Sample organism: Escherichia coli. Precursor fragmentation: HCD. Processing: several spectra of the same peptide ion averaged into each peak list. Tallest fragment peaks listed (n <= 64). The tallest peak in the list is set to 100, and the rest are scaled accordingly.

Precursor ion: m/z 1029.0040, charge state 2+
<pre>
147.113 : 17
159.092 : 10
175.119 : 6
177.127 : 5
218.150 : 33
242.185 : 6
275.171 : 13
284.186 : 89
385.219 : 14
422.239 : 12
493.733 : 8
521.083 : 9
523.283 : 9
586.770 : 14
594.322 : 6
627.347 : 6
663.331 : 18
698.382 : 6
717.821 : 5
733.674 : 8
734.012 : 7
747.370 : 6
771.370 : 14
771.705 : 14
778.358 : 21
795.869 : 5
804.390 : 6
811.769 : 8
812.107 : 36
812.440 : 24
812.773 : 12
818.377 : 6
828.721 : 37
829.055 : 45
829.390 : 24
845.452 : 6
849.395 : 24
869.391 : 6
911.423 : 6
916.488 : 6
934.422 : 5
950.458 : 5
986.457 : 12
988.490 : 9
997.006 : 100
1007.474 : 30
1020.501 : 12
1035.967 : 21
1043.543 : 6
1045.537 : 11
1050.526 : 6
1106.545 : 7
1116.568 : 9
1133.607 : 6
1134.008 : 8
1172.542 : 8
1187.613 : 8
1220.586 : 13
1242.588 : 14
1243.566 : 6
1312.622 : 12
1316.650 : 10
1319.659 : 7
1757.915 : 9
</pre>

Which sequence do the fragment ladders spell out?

The neutral mass is 2055.993 Da for the 2+ precursor at m/z 1029.0040.

y ions, from the C-terminus, starting at water plus a proton (19.018):
y1 147.113: +128.095 = K
y2 218.150: +71.037 = A
y3 275.171: +57.021 = G
y4 422.239: +147.068 = F
y5 523.283: +101.044 = T
y6 594.322: +71.039 = A
From the last y ion to the whole peptide (MH+): 1462.68 = a stretch of undetermined residues

The b series goes from the N-terminus, and its starting value is a proton (1.007):
b ion 385.219: +384.212 = a stretch of undetermined residues
b ion 627.347: +242.128 = a gap (could be E + L/I, or K + N, in either order)
b ion 698.382: +71.035 = A
b ion 845.452: +147.070 = F
b ion 916.488: +71.036 = A
b ion 1045.537: +129.049 = E
b ion 1116.568: +71.031 = A
b ion 1187.613: +71.045 = A
b ion 1316.650: +129.037 = E

Given the precursor mass, the b ion at 1316.650 and the y ion at 594.322 break bonds that are 147.04 apart: M(+15.99)

What the steps support is [384.212 Da][242.128 Da]AFAEAAEM[Oxidation]ATFGAK; they leave the rest open.

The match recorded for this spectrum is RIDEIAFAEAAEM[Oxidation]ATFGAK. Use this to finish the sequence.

384.212 Da is RID, whose residues add up to 384.212.
242.128 Da is EI, whose residues add up to 242.127.
Peptide mass: 2055.994 Da (calculated).

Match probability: 0.99
Peak identities: 147.113 -> y1 | 218.150 -> y2 | 275.171 -> y3 | 385.219 -> b3 | 422.239 -> y4 | 523.283 -> y5 | 594.322 -> y6 | 627.347 -> b5 | 698.382 -> b6 | 845.452 -> b7 | 911.423 -> b17-H2O(2+) | 916.488 -> b8 | 997.006 -> parent-CH4SO(2+) | 1020.501 -> parent-NH3(2+) | 1045.537 -> b9 | 1116.568 -> b10 | 1187.613 -> b11 | 1316.650 -> b12